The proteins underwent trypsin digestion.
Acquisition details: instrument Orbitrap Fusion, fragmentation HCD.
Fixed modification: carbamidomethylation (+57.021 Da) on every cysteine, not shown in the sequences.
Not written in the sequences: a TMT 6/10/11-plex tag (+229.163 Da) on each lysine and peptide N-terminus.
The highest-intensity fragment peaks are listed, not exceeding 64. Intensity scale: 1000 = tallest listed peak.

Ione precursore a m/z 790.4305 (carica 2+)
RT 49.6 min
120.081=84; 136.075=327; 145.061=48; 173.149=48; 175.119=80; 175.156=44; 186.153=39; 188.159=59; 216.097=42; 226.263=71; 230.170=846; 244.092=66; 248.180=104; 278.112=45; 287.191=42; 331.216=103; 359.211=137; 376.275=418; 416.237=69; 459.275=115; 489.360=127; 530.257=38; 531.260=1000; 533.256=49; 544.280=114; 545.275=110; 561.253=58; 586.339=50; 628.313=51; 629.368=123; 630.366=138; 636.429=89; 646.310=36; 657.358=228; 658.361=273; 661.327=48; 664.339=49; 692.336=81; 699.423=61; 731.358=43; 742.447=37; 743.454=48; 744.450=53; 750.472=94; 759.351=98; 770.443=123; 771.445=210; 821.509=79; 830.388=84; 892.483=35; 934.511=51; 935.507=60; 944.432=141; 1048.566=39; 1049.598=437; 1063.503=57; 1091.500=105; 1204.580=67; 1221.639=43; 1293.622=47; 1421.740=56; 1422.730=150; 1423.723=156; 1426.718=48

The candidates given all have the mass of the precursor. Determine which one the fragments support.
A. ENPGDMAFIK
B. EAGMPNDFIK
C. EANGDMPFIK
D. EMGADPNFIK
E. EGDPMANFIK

Candidate E, EGDPMANFIK.

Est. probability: 99%
Identified fragments:
m/z 120.081: imm F
m/z 230.170: whole tag
m/z 331.216: a1
m/z 359.211: b1
m/z 376.275: y1
m/z 416.237: b2
m/z 489.360: y2
m/z 531.260: b3
m/z 628.313: b4
m/z 636.429: y3
m/z 731.358: a5
m/z 750.472: y4
m/z 759.351: b5
m/z 821.509: y5
m/z 830.388: b6
m/z 935.507: y6-17
m/z 944.432: b7
m/z 1049.598: y7
m/z 1063.503: a8
m/z 1091.500: b8
m/z 1204.580: b9
m/z 1221.639: y9